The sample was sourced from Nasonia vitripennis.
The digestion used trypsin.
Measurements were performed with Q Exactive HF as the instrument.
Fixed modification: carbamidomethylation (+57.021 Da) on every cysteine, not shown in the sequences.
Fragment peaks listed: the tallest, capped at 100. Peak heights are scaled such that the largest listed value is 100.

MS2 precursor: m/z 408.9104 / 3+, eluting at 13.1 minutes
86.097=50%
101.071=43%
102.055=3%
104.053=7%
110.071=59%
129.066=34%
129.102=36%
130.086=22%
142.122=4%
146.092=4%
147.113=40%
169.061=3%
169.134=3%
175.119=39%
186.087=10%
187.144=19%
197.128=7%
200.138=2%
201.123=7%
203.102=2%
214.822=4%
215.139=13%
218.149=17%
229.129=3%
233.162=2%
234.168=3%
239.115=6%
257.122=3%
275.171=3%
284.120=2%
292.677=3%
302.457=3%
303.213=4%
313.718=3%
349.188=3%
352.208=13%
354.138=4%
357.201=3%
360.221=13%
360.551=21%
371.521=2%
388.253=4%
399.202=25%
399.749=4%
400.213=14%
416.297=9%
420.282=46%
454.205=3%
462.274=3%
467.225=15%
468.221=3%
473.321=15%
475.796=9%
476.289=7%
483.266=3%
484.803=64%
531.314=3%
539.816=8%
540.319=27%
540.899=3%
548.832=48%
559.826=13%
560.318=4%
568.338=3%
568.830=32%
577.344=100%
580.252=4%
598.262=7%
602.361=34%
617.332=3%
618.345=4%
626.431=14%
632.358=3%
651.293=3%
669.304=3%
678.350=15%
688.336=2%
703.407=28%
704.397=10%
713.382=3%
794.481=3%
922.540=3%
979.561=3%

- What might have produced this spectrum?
  - AGQEGRPILKR - confident

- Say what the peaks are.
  {"immonium L/I": 86.097, "a2": 101.071, "immonium E": 102.055, "b2": 129.066, "y1": 175.119, "internal GQ": 186.087, "y3-NH3++": 200.138, "a3": 229.129, "b3-H2O": 239.115, "b3": 257.122, "y2": 303.213, "y5++": 313.718, "y3": 416.297, "y7++": 420.282, "y8-H2O++": 475.796, "y8-NH3++": 476.289, "y8++": 484.803, "y9-NH3++": 540.319, "y9++": 548.832, "y10-H2O++": 568.338, "y10-NH3++": 568.830, "y10++": 577.344, "y5": 626.431}

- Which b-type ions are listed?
  b2 and b3.

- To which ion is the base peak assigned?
  The signal at m/z 577.344 corresponds to y10++, namely the last 10 residues (GQEGRPILKR), charge 2+.

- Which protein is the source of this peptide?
  Sodium/potassium-transporting ATPase subunit alpha (A0A7M7IQN1), residues 456 to 466; the same sequence is also encoded elsewhere (other genes: 11).